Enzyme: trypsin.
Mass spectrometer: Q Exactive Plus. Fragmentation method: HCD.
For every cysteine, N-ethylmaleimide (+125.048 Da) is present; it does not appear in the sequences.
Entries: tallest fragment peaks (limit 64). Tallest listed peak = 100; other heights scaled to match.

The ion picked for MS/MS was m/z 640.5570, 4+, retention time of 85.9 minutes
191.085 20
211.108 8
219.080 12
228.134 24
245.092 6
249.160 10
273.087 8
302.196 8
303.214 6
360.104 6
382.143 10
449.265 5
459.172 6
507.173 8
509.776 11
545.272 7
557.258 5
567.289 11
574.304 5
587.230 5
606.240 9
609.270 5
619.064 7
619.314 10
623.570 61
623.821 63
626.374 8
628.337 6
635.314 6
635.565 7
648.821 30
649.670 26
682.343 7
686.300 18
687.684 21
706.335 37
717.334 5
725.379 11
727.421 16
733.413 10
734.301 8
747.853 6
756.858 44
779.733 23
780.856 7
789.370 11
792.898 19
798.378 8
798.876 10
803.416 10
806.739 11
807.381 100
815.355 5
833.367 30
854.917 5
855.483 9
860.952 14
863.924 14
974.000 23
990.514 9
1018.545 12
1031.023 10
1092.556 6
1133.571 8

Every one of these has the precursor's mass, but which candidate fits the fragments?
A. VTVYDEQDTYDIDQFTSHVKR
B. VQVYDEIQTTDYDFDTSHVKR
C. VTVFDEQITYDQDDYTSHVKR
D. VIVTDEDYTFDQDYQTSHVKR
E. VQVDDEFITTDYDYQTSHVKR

Selected: E, VQVDDEFITTDYDYQTSHVKR. b and y ions matched in the spectrum: 3 for A, 4 for B, 3 for C, 8 for D and 17 for E.

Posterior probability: 99%
Fragment ions:
211.108 → b2-NH3
228.134 → b2
303.214 → y2
360.104 → int(DDE)
459.172 → int(VDDE)
507.173 → int(DDEF)
509.776 → y8²⁺
557.258 → b5
567.289 → y9²⁺
626.374 → y5
648.821 → y10²⁺
686.300 → b6
706.335 → y11²⁺
727.421 → y6
747.853 → y12-H2O²⁺
756.858 → y12²⁺
798.378 → y13-H2O²⁺
798.876 → y13-NH3²⁺
807.381 → y13²⁺
815.355 → b7-H2O
833.367 → b7
854.917 → y14-H2O²⁺
855.483 → y7
863.924 → y14²⁺
1018.545 → y8
1133.571 → y9